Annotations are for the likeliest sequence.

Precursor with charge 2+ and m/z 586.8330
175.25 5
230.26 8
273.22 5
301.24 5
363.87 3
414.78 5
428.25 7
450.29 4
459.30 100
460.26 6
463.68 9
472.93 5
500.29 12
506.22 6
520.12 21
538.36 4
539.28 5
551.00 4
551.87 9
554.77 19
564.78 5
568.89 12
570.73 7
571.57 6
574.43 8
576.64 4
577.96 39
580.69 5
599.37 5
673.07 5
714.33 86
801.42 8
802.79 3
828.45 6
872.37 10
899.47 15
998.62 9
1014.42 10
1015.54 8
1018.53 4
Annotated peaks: y5 at 459.30, b5 at 714.33, precursor-H2O++ at 577.96, b8 at 899.47, b3 at 500.29, y9 at 872.37, b9 at 998.62, y5++ at 230.26, y8 at 801.42, y6 at 574.43, b7 at 828.45, y5 isotope at 460.26, b4 at 599.37, b1 at 301.24, a1 at 273.22, y1 at 175.25
Possible sequences:
  [+229.1629]-AAQVDGGAVR | secure, 99%
Modifications: a TMT 6/10/11-plex tag on the N-terminus | Chemical formula: C46[13C]4H86N15[15N]O16 | Share of listed intensity explained: 66% | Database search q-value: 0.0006 | Observed mass: 1171.651 Da

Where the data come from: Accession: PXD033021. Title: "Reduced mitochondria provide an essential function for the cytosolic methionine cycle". organism=Paratrimastix pyriformis. Sample conditions: material: cells; tmt channels: differential centrifugation subcellular fractions (LOPIT). The protein sample was treated with trypsin for digestion. Which instrument and fragmentation? Orbitrap Fusion and CID. The fragment scans are low resolution (about ±0.5 m/z).